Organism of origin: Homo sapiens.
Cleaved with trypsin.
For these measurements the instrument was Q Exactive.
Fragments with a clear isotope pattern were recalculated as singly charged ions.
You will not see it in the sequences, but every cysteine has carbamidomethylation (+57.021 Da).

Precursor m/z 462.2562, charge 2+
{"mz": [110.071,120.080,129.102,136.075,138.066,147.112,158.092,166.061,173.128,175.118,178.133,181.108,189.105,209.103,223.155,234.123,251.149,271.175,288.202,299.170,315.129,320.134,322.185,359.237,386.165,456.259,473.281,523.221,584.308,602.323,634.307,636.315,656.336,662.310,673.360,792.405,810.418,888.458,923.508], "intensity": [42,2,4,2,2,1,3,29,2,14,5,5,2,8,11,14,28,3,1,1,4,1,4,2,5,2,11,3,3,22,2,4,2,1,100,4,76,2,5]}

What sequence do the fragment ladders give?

The uncharged mass of the precursor at m/z 462.2562 (2+) is 922.498 Da.

y ladder (C-terminus first), start = water + proton (19.018):
y1 175.118: +156.100 = R
y2 288.202: +113.084 = L/I
y3 359.237: +71.035 = A
y4 473.281: +114.044 = N
y5 602.323: +129.042 = E
y6 673.360: +71.037 = A
y7 810.418: +137.058 = H
What is left from the last y ion to MH+: 113.09 = L/I

The b ions, taken from the N-terminus, build up from a proton (1.007):
b2 251.149: +250.142 = a gap consistent with H + L/I
b3 322.185: +71.036 = A

So the match is IHAENAIR, and its mass works out to 922.498 Da. Note that the steps do not separate L from I.

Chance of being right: 0.99
Annotated peaks: 673.360 is y6 | 810.418 is y7 | 110.071 is H immonium | 251.149 is b2 | 602.323 is y5 | 175.118 is y1 | 473.281 is y4 | 223.155 is a2 | 209.103 is int. HA | 386.165 is int. AENA | 923.508 is precursor | 181.108 is int. HA-28 | 322.185 is b3 | 792.405 is y7-18 | 315.129 is int. AEN | 584.308 is y5-18 | 158.092 is y1-17 | 271.175 is y2-17 | 656.336 is y6-17 | 456.259 is y4-17 | 359.237 is y3 | 288.202 is y2 | 299.170 is int. NAI